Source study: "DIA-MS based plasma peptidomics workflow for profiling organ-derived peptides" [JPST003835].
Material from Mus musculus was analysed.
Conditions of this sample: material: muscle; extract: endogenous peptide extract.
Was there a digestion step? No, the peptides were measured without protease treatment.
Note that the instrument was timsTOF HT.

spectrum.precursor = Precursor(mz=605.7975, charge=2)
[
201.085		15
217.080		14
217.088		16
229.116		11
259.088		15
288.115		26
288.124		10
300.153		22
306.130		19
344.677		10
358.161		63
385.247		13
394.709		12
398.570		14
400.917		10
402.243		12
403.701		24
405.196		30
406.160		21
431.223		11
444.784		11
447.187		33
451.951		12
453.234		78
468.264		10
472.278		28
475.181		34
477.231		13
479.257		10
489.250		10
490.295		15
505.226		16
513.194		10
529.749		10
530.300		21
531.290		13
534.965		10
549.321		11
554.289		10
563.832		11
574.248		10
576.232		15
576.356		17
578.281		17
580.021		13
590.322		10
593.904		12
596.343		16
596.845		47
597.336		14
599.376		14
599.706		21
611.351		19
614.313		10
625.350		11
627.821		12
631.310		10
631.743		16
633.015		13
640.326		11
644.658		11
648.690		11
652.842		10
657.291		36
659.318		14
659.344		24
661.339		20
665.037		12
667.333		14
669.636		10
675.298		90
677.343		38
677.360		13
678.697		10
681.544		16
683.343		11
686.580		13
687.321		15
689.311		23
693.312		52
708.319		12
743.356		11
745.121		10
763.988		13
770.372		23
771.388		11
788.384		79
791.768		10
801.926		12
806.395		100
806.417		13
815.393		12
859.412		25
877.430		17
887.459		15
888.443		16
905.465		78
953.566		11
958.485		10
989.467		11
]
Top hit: VEEFSTLVAES
Assignment confidence: near certain
Close rivals: none
Modified residues: none | Elemental formula: C53H83N11O21 | Share of listed intensity explained: 35% | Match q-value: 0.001 | Protein match: Parvalbumin alpha (Pvalb, P32848) | Protein's organism: Mus musculus
Fragment annotation: {"y2-H2O": 217.080, "b2": 229.116, "y3-H2O": 288.115, "internal VAE": 300.153, "y3": 306.130, "b3": 358.161, "internal TLVA": 385.247, "y4": 405.196, "internal EEF": 406.160, "a4": 477.231, "b4": 505.226, "b5-H2O": 574.248, "b6-H2O": 675.298, "b6": 693.312, "b7-H2O": 788.384, "b7": 806.395, "b8-H2O": 887.459, "b8": 905.465, "b9-H2O": 958.485}